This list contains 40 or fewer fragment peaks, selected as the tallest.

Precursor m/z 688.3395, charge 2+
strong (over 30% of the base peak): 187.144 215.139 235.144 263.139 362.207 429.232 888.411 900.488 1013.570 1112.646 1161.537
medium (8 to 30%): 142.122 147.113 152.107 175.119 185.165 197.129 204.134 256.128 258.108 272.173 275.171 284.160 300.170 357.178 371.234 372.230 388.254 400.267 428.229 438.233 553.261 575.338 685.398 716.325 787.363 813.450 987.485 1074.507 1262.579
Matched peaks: 147.11 -> y1, 204.13 -> y2, 275.17 -> y3, 438.23 -> y4, 553.26 -> y5, 716.33 -> y6, 787.36 -> y7, 888.41 -> y8, 987.49 -> y9, 1074.51 -> y10, 1161.54 -> y11, 1262.58 -> y12, 215.14 -> b2, 197.13 -> b2-H2O, 284.16 -> b3-H2O, 187.14 -> a2
Suggested sequence: LTSSVTAYDYAGK
Reliability: very strong
Modified residues: none | Chemical formula: C61H94N14O22 | Calculated monoisotopic mass: 1374.6667 Da | Explained intensity: 36% | Precursor neutral mass: 1374.664 Da | Order not fixed by the main ion series: none
Likely co-fragmented peptide: YVVISQGLDKPR, charge 2, m/z 687.89; its peaks: 175.12 -> y1, 263.14 -> b2, 272.17 -> y2, 362.21 -> b3, 400.27 -> y3, 685.40 -> y6, 900.49 -> y8, 1013.57 -> y9, 1112.65 -> y10

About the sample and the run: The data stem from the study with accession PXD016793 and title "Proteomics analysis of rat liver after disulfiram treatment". Sample species: Rattus norvegicus. Peptides were generated by digestion with trypsin. Fragmentation: HCD; instrument: Q Exactive.